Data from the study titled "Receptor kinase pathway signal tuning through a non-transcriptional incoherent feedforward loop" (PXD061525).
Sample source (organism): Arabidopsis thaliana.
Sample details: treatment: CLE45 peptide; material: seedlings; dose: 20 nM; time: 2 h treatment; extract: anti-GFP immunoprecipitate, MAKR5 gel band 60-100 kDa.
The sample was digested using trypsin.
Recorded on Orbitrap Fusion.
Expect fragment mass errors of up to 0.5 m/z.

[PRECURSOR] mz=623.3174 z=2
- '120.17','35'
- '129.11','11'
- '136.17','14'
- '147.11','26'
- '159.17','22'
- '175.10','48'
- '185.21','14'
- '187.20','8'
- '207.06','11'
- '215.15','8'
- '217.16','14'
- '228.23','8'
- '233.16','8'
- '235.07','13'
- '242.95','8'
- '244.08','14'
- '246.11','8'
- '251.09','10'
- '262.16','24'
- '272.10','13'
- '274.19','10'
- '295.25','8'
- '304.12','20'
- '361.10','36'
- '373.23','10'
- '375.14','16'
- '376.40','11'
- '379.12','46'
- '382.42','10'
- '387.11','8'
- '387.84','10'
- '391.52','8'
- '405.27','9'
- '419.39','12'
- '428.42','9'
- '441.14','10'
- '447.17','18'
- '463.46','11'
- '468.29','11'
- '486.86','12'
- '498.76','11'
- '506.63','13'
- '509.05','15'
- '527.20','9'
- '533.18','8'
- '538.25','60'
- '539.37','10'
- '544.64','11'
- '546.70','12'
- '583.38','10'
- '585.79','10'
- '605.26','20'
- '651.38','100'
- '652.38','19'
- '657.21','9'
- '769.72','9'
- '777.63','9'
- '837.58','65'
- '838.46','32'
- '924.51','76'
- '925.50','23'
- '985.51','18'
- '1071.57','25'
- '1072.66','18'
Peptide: SSFSWLYLSR
Confidence: 99%
Modified residues: none | Theoretical neutral mass: 1244.6190 Da | Bond coverage: 6 of 9 | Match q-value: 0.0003 | Neutral mass: 1244.620 Da | Residues whose order the peaks leave open: S1-F3, S9-R10
Ions assigned:
262.16	y2
375.14	y3
538.25	y4
651.38	y5
837.58	y6
419.39	y6^2
924.51	y7
304.12	b3-H2O
147.11	a2
175.10	y1 or b2
1071.57	y8 or b9
120.17	imm. F
136.17	imm. Y
159.17	imm. W
539.37	y4 13C
652.38	y5 13C
838.46	y6 13C
925.50	y7 13C